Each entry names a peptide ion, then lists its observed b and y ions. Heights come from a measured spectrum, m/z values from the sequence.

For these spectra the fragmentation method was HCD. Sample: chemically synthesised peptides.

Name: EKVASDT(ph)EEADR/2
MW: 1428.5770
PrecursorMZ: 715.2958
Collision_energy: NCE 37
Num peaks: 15
175.119 66 y(1)
258.145 51 b(2)
290.146 9 y(2)
357.213 100 b(3)
361.183 35 y(3)
428.250 14 b(4)
490.226 42 y(4)
515.282 4 b(5)
619.268 56 y(5)
650.774 7 y(11)(2+)
800.282 6 y(6)
915.309 8 y(7)
1002.341 41 y(8)
1073.378 57 y(9)
1172.447 36 y(10)

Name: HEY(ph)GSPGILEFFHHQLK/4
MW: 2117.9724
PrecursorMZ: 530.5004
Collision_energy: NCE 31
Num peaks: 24
147.113 41 y(1)
260.197 18 y(2)
267.109 30 b(2)
327.600 16 b(5)(2+)
388.255 5 y(3)
405.224 7 y(6)(2+)
478.759 28 y(7)(2+)
489.270 93 y(12)(3+)
510.138 6 b(3)
525.314 29 y(4)
543.280 33 y(8)(2+)
567.160 23 b(4)
599.822 100 y(9)(2+)
654.192 76 b(5)
656.364 20 y(10)(2+)
662.373 25 y(5)
684.875 71 y(11)(2+)
733.401 32 y(12)(2+)
808.266 49 b(7)
809.442 16 y(6)
921.350 7 b(8)
956.510 16 y(7)
1085.553 7 y(8)
1198.637 6 y(9)

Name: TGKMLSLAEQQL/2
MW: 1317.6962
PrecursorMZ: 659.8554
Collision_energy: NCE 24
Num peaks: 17
132.102 6 y(1)
260.160 68 y(2)
388.219 37 y(3)
401.728 2 b(8)(2+)
466.250 17 b(9)(2+)
517.262 20 y(4)
530.279 45 b(10)(2+)
580.821 6 y(10)(2+)
588.299 39 y(5)
594.308 100 b(11)(2+)
618.328 31 b(6)
701.383 14 y(6)
731.412 92 b(7)
802.449 68 b(8)
931.492 54 b(9)
1059.550 53 b(10)
1187.609 3 b(11)

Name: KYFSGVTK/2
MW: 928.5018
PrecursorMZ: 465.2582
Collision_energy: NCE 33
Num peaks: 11
147.113 21 y(1)
248.160 47 y(2)
292.166 5 b(2)
404.250 13 y(4)
491.282 34 y(5)
526.266 13 b(4)
583.287 8 b(5)
638.351 84 y(6)
682.356 8 b(6)
783.404 8 b(7)
801.414 100 y(7)

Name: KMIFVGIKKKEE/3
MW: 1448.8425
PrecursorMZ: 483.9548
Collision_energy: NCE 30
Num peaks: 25
148.060 11 y(1)
260.143 3 b(2)
277.103 2 y(2)
331.198 6 y(5)(2+)
373.227 4 b(3)
387.740 3 y(6)(2+)
405.198 8 y(3)
416.250 9 y(7)(2+)
465.785 15 y(8)(2+)
520.295 9 b(4)
523.333 3 b(9)(2+)
533.293 17 y(4)
539.319 35 y(9)(2+)
587.381 4 b(10)(2+)
595.861 58 y(10)(2+)
619.364 2 b(5)
651.902 2 b(11)(2+)
661.388 100 y(5)
676.385 7 b(6)
774.472 3 y(6)
789.469 2 b(7)
831.493 19 y(7)
917.564 2 b(8)
930.562 10 y(8)
1077.630 7 y(9)

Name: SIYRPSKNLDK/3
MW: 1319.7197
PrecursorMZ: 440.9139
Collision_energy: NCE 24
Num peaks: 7
147.113 2 y(1)
201.123 7 b(2)
479.277 2 y(8)(2+)
489.267 2 y(4)
560.809 100 y(9)(2+)
587.814 4 b(10)(2+)
617.362 5 y(5)

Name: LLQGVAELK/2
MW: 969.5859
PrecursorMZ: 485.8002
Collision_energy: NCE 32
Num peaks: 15
147.113 15 y(1)
227.175 40 b(2)
260.197 46 y(2)
280.176 1 y(5)(2+)
355.234 5 b(3)
372.716 5 y(7)(2+)
389.239 17 y(3)
412.255 2 b(4)
429.258 5 y(8)(2+)
460.277 39 y(4)
559.345 11 y(5)
616.366 100 y(6)
711.404 1 b(7)
744.425 80 y(7)
857.509 24 y(8)

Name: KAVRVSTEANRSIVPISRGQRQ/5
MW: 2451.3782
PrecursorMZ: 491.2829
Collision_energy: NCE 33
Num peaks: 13
147.076 78 y(1)
466.276 22 y(12)(3+)
471.267 100 y(8)(2+)
471.772 44 b(9)(2+)
504.627 22 b(14)(3+)
520.802 33 y(9)(2+)
527.969 67 y(14)(3+)
570.983 33 y(15)(3+)
577.344 67 y(10)(2+)
604.666 33 y(16)(3+)
620.860 44 y(11)(2+)
633.677 22 y(17)(3+)
666.699 22 y(18)(3+)

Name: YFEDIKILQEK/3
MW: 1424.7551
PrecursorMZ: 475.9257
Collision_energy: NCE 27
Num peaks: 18
147.113 5 y(1)
276.155 5 y(2)
311.139 15 b(2)
315.695 1 y(5)(2+)
379.742 9 y(6)(2+)
404.214 5 y(3)
436.284 37 y(7)(2+)
440.182 2 b(3)
493.798 13 y(8)(2+)
517.298 15 y(4)
555.209 8 b(4)
558.319 61 y(9)(2+)
630.382 28 y(5)
631.853 100 y(10)(2+)
668.293 1 b(5)
758.477 12 y(6)
871.561 3 y(7)
986.588 5 y(8)

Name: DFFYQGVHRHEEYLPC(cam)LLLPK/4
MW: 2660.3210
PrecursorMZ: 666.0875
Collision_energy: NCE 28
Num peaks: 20
147.113 12 y(1)
244.166 70 y(2)
263.103 32 b(2)
357.250 18 y(3)
410.171 8 b(3)
420.754 77 y(7)(2+)
470.334 12 y(4)
570.255 8 b(13)(3+)
583.418 22 y(5)
743.448 8 y(6)
751.393 22 y(18)(3+)
773.347 38 b(12)(2+)
800.416 73 y(19)(3+)
834.451 5 y(13)(2+)
840.501 83 y(7)
854.879 100 b(13)(2+)
911.421 73 b(14)(2+)
994.442 8 b(8)
1039.963 12 b(16)(2+)
1287.602 5 b(10)

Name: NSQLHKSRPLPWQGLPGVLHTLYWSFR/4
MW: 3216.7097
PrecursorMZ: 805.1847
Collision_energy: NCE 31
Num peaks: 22
175.119 27 y(1)
330.141 27 b(3)
555.280 36 y(8)(2+)
580.284 18 b(5)
595.299 27 y(4)
722.894 18 b(12)(2+)
738.393 27 y(12)(2+)
749.415 18 b(20)(3+)
758.362 55 y(5)
783.098 27 b(21)(3+)
815.434 27 b(14)(2+)
837.453 18 y(21)(3+)
871.446 55 y(6)
871.976 27 b(15)(2+)
920.502 9 b(16)(2+)
925.838 27 y(23)(3+)
949.013 27 b(17)(2+)
972.494 100 y(7)
980.515 18 y(16)(2+)
998.547 45 b(18)(2+)
1055.089 64 b(19)(2+)
1109.553 36 y(8)

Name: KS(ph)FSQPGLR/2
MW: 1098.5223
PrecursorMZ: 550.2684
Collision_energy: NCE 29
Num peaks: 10
175.119 14 y(1)
288.203 3 y(2)
296.101 14 b(2)
345.224 3 y(3)
442.277 78 y(4)
570.336 18 y(5)
657.368 48 y(6)
658.260 5 b(5)
804.436 100 y(7)
971.435 23 y(8)

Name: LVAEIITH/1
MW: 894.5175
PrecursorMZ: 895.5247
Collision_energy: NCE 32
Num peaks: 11
156.077 40 y(1)
213.160 20 b(2)
257.124 66 y(2)
284.197 29 b(3)
370.208 35 y(3)
413.239 100 b(4)
483.293 12 y(4)
526.324 55 b(5)
612.335 7 y(5)
639.408 12 b(6)
740.455 8 b(7)

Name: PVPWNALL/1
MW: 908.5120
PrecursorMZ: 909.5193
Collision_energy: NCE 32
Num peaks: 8
197.128 20 b(2)
294.181 10 b(3)
480.261 6 b(4)
594.303 8 b(5)
665.341 18 b(6)
713.398 100 y(6)
778.425 13 b(7)
812.466 8 y(7)